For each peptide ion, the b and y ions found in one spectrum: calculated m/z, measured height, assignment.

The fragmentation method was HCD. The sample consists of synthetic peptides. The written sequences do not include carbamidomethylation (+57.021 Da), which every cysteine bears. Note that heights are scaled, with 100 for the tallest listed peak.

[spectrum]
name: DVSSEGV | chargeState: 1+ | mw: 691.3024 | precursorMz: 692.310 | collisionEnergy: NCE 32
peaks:
• 118.086 — 21 <y_1+>
• 175.108 — 18 <y_2+>
• 215.103 — 100 <b_2+>
• 302.135 — 33 <b_3+>
• 304.150 — 21 <y_3+>
• 391.182 — 20 <y_4+>
• 478.214 — 14 <y_5+>

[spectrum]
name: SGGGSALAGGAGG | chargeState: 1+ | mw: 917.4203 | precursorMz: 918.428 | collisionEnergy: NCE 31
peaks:
• 133.061 — 21 <y_2+>
• 259.104 — 21 <b_4+>
• 318.141 — 32 <y_5+>
• 389.178 — 61 <y_6+>
• 417.173 — 87 <b_6+>
• 502.262 — 100 <y_7+>
• 530.257 — 58 <b_7+>
• 573.299 — 38 <y_8+>
• 601.294 — 58 <b_8+>
• 715.337 — 27 <b_10+>
• 786.374 — 21 <b_11+>

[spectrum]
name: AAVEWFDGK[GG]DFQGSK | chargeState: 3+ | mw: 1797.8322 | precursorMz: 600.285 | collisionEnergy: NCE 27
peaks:
• 143.081 — 42 <b_2+>
• 147.113 — 8 <y_1+>
• 234.145 — 3 <y_2+>
• 242.150 — 22 <b_3+>
• 291.166 — 30 <y_3+>
• 371.193 — 8 <b_4+>
• 419.225 — 11 <y_4+>
• 490.743 — 14 <y_8++>
• 548.257 — 12 <y_9++>
• 557.272 — 2 <b_5+>
• 566.293 — 18 <y_5+>
• 621.791 — 33 <y_10++>
• 681.320 — 40 <y_6+>
• 714.831 — 100 <y_11++>
• 779.352 — 73 <y_12++>
• 828.886 — 59 <y_13++>
• 864.405 — 17 <y_14++>
• 923.458 — 5 <y_7+>
• 980.480 — 29 <y_8+>
• 1095.506 — 44 <y_9+>
• 1242.575 — 29 <y_10+>
• 1428.654 — 5 <y_11+>

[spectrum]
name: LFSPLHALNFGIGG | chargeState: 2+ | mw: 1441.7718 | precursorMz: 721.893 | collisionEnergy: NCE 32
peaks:
• 133.061 — 21 <y_2+>
• 246.145 — 19 <y_3+>
• 261.160 — 41 <b_2+>
• 303.166 — 6 <y_4+>
• 348.192 — 17 <b_3+>
• 450.235 — 6 <y_5+>
• 497.279 — 4 <b_9++>
• 548.301 — 4 <y_11++>
• 570.814 — 3 <b_10++>
• 599.324 — 13 <b_11++>
• 677.362 — 3 <y_7+>
• 695.388 — 13 <b_6+>
• 748.399 — 4 <y_8+>
• 766.425 — 25 <b_7+>
• 879.509 — 19 <b_8+>
• 885.458 — 3 <y_9+>
• 993.552 — 26 <b_9+>
• 1095.595 — 10 <y_11+>
• 1140.620 — 13 <b_10+>
• 1182.627 — 10 <y_12+>
• 1197.641 — 100 <b_11+>
• 1310.726 — 2 <b_12+>

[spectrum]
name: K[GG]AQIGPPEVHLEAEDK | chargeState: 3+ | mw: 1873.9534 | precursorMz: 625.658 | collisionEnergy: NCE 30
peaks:
• 147.113 — 16 <y_1+>
• 262.140 — 33 <y_2+>
• 306.677 — 2 <b_5++>
• 314.182 — 32 <b_2+>
• 355.203 — 2 <b_6++>
• 391.182 — 3 <y_3+>
• 421.206 — 22 <y_7++>
• 442.241 — 33 <b_3+>
• 462.219 — 11 <y_4+>
• 470.740 — 17 <y_8++>
• 555.325 — 24 <b_4+>
• 583.788 — 13 <y_10++>
• 586.315 — 6 <b_10++>
• 591.262 — 14 <y_5+>
• 612.346 — 29 <b_5+>
• 632.314 — 88 <y_11++>
• 660.825 — 100 <y_12++>
• 704.346 — 27 <y_6+>
• 707.378 — 3 <b_12++>
• 709.399 — 3 <b_6+>
• 717.367 — 31 <y_13++>
• 742.896 — 3 <b_13++>
• 781.396 — 12 <y_14++>
• 807.418 — 8 <b_14++>
• 816.915 — 12 <y_15++>
• 841.405 — 34 <y_7+>
• 864.931 — 2 <b_15++>
• 935.495 — 11 <b_8+>
• 940.473 — 12 <y_8+>
• 1034.563 — 8 <b_9+>
• 1069.516 — 6 <y_9+>
• 1166.569 — 28 <y_10+>
• 1263.622 — 8 <y_11+>
• 1320.643 — 12 <y_12+>

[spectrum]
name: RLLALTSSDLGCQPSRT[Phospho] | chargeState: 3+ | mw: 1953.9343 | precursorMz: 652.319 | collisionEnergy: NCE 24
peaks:
• 200.032 — 4 <y_1+>
• 270.613 — 8 <y_4++>
• 334.726 — 3 <b_6++>
• 356.133 — 3 <y_2+>
• 383.277 — 8 <b_3+>
• 414.657 — 13 <y_6++>
• 443.165 — 15 <y_3+>
• 454.314 — 7 <b_4+>
• 479.272 — 17 <b_9++>
• 499.710 — 10 <y_8++>
• 535.814 — 15 <b_10++>
• 540.218 — 100 <y_4+>
• 564.325 — 12 <b_11++>
• 567.398 — 30 <b_5+>
• 600.739 — 4 <y_10++>
• 644.340 — 4 <b_12++>
• 668.276 — 8 <y_5+>
• 668.445 — 17 <b_6+>
• 708.369 — 9 <b_13++>
• 755.477 — 10 <b_7+>
• 828.307 — 15 <y_6+>
• 842.509 — 7 <b_8+>
• 878.462 — 18 <b_16++>
• 885.328 — 67 <y_7+>
• 957.536 — 75 <b_9+>
• 998.413 — 10 <y_8+>
• 1070.620 — 29 <b_10+>
• 1113.439 — 4 <y_9+>
• 1127.642 — 22 <b_11+>
• 1200.471 — 3 <y_10+>
• 1287.673 — 6 <b_12+>

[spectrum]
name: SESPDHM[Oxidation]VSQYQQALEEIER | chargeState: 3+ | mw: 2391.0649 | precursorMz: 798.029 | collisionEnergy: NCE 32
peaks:
• 175.119 — 24 <y_1+>
• 217.082 — 32 <b_2+>
• 304.114 — 10 <b_3+>
• 304.162 — 13 <y_2+>
• 417.246 — 17 <y_3+>
• 450.182 — 5 <b_8++>
• 493.698 — 5 <b_9++>
• 546.288 — 36 <y_4+>
• 557.727 — 8 <b_10++>
• 639.259 — 10 <b_11++>
• 653.253 — 8 <b_6+>
• 675.331 — 71 <y_5+>
• 703.288 — 7 <b_12++>
• 767.317 — 5 <b_13++>
• 788.415 — 90 <y_6+>
• 800.288 — 12 <b_7+>
• 802.836 — 7 <b_14++>
• 859.452 — 100 <y_7+>
• 899.356 — 26 <b_8+>
• 938.947 — 2 <y_15++>
• 986.388 — 13 <b_9+>
• 987.511 — 74 <y_8+>
• 1044.963 — 2 <b_18++>
• 1088.502 — 5 <y_18++>
• 1114.447 — 31 <b_10+>
• 1115.569 — 23 <y_9+>
• 1277.510 — 14 <b_11+>
• 1405.569 — 7 <b_12+>
• 1493.723 — 2 <y_12+>

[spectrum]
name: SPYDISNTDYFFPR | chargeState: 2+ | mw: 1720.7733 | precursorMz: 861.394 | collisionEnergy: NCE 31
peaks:
• 175.119 — 4 <y_1+>
• 185.092 — 26 <b_2+>
• 272.172 — 25 <y_2+>
• 348.155 — 13 <b_3+>
• 419.240 — 16 <y_3+>
• 463.182 — 78 <b_4+>
• 566.309 — 11 <y_4+>
• 576.266 — 15 <b_5+>
• 663.298 — 3 <b_6+>
• 729.372 — 37 <y_5+>
• 817.878 — 5 <y_13++>
• 844.399 — 14 <y_6+>
• 945.446 — 18 <y_7+>
• 993.416 — 2 <b_9+>
• 1059.489 — 29 <y_8+>
• 1146.521 — 100 <y_9+>
• 1259.605 — 29 <y_10+>
• 1374.632 — 32 <y_11+>
• 1537.696 — 14 <y_12+>

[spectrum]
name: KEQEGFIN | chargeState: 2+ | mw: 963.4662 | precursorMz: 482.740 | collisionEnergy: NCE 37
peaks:
• 133.061 — 100 <y_1+>
• 246.145 — 7 <y_2+>
• 258.145 — 10 <b_2+>
• 386.203 — 5 <b_3+>
• 572.267 — 10 <b_5+>
• 719.336 — 22 <b_6+>

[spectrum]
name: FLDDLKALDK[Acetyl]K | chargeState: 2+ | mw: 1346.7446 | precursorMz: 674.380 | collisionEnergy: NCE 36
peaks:
• 147.113 — 18 <y_1+>
• 261.160 — 32 <b_2+>
• 317.218 — 100 <y_2+>
• 372.734 — 5 <y_6++>
• 376.187 — 15 <b_3+>
• 432.245 — 27 <y_3+>
• 486.790 — 6 <y_8++>
• 491.214 — 35 <b_4+>
• 544.303 — 14 <y_9++>
• 545.329 — 23 <y_4+>
• 600.845 — 16 <y_10++>
• 604.298 — 6 <b_5+>
• 616.366 — 65 <y_5+>
• 732.393 — 3 <b_6+>
• 744.461 — 44 <y_6+>
• 803.430 — 10 <b_7+>
• 857.545 — 24 <y_7+>
• 916.514 — 6 <b_8+>
• 972.572 — 15 <y_8+>
• 1031.541 — 12 <b_9+>
• 1087.599 — 47 <y_9+>
• 1200.683 — 7 <y_10+>
• 1201.646 — 2 <b_10+>

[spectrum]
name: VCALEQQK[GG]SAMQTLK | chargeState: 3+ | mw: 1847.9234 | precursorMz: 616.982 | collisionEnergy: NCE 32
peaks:
• 147.113 — 29 <y_1+>
• 260.106 — 57 <b_2+>
• 260.197 — 19 <y_2+>
• 331.143 — 32 <b_3+>
• 361.245 — 27 <y_3+>
• 444.228 — 9 <b_4+>
• 489.303 — 16 <y_4+>
• 510.779 — 7 <y_8++>
• 574.808 — 5 <y_9++>
• 620.344 — 25 <y_5+>
• 638.838 — 6 <y_10++>
• 691.381 — 33 <y_6+>
• 701.329 — 3 <b_6+>
• 703.359 — 12 <y_11++>
• 778.413 — 100 <y_7+>
• 795.419 — 9 <y_13++>
• 875.435 — 10 <y_14++>
• 1020.551 — 32 <y_8+>
• 1148.609 — 13 <y_9+>
• 1276.668 — 9 <y_10+>
• 1405.710 — 6 <y_11+>